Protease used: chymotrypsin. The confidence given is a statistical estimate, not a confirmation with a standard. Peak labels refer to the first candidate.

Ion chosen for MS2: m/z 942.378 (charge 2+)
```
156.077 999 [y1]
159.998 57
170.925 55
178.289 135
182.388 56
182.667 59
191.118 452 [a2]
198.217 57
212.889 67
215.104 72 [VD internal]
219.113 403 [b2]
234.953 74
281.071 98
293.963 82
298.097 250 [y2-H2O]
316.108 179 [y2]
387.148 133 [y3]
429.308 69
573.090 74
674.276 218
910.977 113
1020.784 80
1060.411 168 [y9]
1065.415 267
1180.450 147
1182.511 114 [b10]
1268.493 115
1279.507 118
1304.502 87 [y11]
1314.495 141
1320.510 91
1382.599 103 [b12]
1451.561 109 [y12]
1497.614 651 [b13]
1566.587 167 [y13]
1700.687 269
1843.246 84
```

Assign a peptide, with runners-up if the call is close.
AFVDFEDSRDAEDAC[Carbamidomethyl]H (very high)

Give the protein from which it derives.
Probable splicing factor, arginine/serine-rich 5 (rsp-5, Q10021), residues 38 to 53.

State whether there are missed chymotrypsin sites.
Yes; the enzyme missed 2, after F2 and F5.